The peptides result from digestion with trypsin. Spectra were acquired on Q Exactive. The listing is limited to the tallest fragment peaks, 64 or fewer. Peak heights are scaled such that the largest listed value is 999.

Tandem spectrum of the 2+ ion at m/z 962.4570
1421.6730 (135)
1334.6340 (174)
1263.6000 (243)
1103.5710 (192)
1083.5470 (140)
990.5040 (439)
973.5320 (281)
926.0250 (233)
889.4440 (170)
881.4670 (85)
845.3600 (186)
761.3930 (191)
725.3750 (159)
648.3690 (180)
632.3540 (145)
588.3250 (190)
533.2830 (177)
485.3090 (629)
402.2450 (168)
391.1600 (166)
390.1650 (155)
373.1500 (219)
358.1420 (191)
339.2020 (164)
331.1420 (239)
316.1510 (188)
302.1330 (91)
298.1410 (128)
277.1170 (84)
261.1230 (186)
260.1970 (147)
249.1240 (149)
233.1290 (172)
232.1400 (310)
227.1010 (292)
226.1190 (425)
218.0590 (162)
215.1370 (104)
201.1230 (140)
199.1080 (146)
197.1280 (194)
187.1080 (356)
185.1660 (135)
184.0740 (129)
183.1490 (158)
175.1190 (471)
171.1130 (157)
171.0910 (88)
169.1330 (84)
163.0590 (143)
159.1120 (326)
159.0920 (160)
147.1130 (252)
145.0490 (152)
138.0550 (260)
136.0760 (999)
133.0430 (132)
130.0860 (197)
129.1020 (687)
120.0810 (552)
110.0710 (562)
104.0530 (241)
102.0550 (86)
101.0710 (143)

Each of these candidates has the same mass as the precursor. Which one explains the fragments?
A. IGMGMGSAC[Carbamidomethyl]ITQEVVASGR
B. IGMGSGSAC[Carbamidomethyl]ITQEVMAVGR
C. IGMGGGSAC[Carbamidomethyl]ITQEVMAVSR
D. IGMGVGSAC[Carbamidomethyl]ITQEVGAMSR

B, which is IGMGSGSAC[Carbamidomethyl]ITQEVMAVGR. Number of matched b and y ions: 3 for A, 13 for B, 2 for C and 2 for D.

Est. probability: 0.99
Fragment annotation: 175.12: y1; 232.14: y2; 402.25: y4; 533.28: y5; 632.35: y6; 761.39: y7; 889.44: y8; 990.50: y9; 1103.57: y10; 1263.60: y11; 1334.63: y12; 1421.67: y13; 171.11: b2; 101.07: immonium Q; 102.06: immonium E; 104.05: immonium M; 133.04: immonium C(cam)